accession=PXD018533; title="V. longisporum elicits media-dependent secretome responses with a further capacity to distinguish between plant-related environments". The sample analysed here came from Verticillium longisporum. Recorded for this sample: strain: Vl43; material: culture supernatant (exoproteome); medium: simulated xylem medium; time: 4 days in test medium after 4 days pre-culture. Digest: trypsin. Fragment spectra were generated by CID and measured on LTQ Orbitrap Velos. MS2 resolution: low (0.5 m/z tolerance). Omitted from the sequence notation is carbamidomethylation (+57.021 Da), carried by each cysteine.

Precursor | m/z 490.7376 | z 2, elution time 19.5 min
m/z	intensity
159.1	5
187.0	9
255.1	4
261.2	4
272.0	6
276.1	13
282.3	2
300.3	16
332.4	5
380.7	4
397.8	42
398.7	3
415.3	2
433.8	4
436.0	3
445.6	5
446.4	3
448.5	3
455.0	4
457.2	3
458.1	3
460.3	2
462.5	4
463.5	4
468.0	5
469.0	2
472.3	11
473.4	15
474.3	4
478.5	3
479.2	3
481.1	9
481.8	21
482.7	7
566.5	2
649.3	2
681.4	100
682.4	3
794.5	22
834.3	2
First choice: DAIN(+0.98)AYANK
Match probability: 99%
Modified residues: deamidation on N4; Elemental formula: C42H65N11O16; Calculated mass: 979.4611 Da; Error: -0.4 ppm; Cleavages seen: 6 of 8; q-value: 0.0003; Precursor neutral mass: 979.461 Da; Order taken from the database: D1-A2, A5-Y6
Interpreted peaks: a2 (159.1) | b2 (187.0) | y2 (261.2) | b3-H2O (282.3) | b3 (300.3) | y3 (332.4) | y7++ (397.8) | b4 (415.3) | p-H2O++ (481.8) | y5 (566.5) | b6 (649.3) | y6 (681.4) | y6 13C (682.4) | y7 (794.5) | b8 (834.3)